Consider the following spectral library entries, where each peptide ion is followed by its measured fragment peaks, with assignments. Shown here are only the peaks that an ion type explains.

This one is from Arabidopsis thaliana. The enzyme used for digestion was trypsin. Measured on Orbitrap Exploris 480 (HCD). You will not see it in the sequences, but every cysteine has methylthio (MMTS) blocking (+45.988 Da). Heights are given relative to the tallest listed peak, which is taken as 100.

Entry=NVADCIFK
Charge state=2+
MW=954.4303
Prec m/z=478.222
peak_mz | Intensity | label
120.08 | 24 | imm(F)
129.10 | 14 | y1-H2O
130.09 | 15 | y1-NH3
147.11 | 20 | y1
186.12 | 100 | a2
187.07 | 3 | int. AD
214.12 | 14 | b2
265.03 | 3 | int. DC
276.17 | 5 | y2-H2O
294.18 | 48 | y2
336.07 | 35 | int. ADC
378.12 | 6 | int. DCI
407.27 | 6 | y3
449.15 | 9 | int. ADCI
556.26 | 12 | y4
671.29 | 14 | y5
742.33 | 46 | y6
How sure: 99%

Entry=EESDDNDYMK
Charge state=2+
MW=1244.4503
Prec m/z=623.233
peak_mz | Intensity | label
129.10 | 35 | y1-H2O
130.09 | 36 | y1-NH3
136.08 | 29 | imm(Y)
147.11 | 72 | y1
175.07 | 11 | int. SD-CO
203.07 | 20 | int. SD
230.08 | 10 | int. DN
231.06 | 7 | int. DD
231.10 | 85 | a2
241.08 | 64 | b2-H2O
259.09 | 18 | b2
278.15 | 53 | y2
300.08 | 6 | int. SDD-H2O
318.09 | 9 | int. SDD
328.12 | 13 | b3-H2O
345.11 | 19 | int. DDN
393.14 | 8 | int. NDY
441.22 | 41 | y3
443.14 | 6 | b4-H2O
460.13 | 10 | int. DDND
556.25 | 21 | y4
670.29 | 45 | y5
767.30 | 5 | y6-H2O
785.31 | 74 | y6
787.24 | 11 | b7-H2O
882.33 | 6 | y7-H2O
883.32 | 8 | y7-NH3
900.34 | 57 | y7
969.37 | 9 | y8-H2O
970.36 | 11 | y8-NH3
987.37 | 100 | y8
1116.42 | 6 | y9
How sure: 99%

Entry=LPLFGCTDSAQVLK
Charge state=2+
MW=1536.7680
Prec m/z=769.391
peak_mz | Intensity | label
120.08 | 19 | imm(F)
130.09 | 15 | y1-NH3
147.11 | 20 | y1
183.15 | 82 | a2
211.14 | 100 | b2
260.20 | 12 | y2
324.23 | 17 | b3
358.21 | 25 | int. PLF
645.39 | 20 | y6
712.85 | 32 | y13^2
760.43 | 11 | y7
962.41 | 9 | b9-H2O
1010.47 | 13 | y9
1067.49 | 65 | y10
1179.53 | 11 | b11
1214.56 | 92 | y11
1327.65 | 43 | y12
How sure: 99%